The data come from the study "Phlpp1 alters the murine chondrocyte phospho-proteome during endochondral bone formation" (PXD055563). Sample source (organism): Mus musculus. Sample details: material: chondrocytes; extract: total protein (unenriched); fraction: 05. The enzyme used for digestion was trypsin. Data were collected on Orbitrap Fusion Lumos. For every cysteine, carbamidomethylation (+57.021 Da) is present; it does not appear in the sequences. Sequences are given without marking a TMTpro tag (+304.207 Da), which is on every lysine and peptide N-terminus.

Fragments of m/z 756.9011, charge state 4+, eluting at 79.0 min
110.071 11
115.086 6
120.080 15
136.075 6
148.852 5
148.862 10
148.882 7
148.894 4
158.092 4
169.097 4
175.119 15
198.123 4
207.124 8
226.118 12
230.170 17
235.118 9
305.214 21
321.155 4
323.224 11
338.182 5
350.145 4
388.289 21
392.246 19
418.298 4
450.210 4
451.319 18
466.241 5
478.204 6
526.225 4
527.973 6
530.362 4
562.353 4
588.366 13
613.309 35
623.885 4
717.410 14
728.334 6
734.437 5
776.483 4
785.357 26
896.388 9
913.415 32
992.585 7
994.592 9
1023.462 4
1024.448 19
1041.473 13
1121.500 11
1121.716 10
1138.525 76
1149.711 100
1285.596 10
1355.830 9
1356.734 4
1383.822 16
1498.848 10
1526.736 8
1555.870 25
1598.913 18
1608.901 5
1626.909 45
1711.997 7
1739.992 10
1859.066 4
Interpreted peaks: 175.119 y1 +R, 338.182 y2 +Y, 466.241 y3 +Q, 613.309 y4 +F, 728.334 y5 +D, 785.357 y6 +G, 913.415 y7 +Q, 1041.473 y8 +Q, 1138.525 y9 +P, 1285.596 y10 +F, 1526.736 y13 +GAL, 392.246 b1 +S, 588.366 b3 +PV, 717.410 b4 +E, 1149.711 b5 +K, 623.885 b6++ +P, 1383.822 b7 +H, 1498.848 b8 +N[+0.9840], 1555.870 b9 +G, 1626.909 b10 +A, 1739.992 b11 +L, 158.092 y1-NH3, 321.155 y2-NH3, 896.388 y7-NH3, 1023.462 y8-H2O, 1024.448 y8-NH3, 1121.500 y9-NH3, 1608.901 b10-H2O, 1121.716 a5, 1355.830 a7, 1598.913 a10, 1711.997 a11, 198.123 internal PQ-CO, 207.124 internal PH-CO, 226.118 internal PQ, 235.118 internal PH, 350.145 internal PHN[+0.9840], 478.204 internal PHN[+0.9840]GA, 526.225 internal PQQGD, 530.362 internal KP, 562.353 internal EK, 992.585 internal PVEKPH, 110.071 imm H, 120.080 imm F, 136.075 imm Y, 305.214 cleaved tag
Proposed sequence: SPVEKPHN[+0.9840]GALFPQQGDFQYR (near certain)
Elemental formula: C125[13C]14H208N32[15N]4O39
Theoretical neutral mass: 3023.5751 Da
Precursor error: +0.1 ppm
Explained intensity: 83%
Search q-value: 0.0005
Precursor neutral mass: 3023.575 Da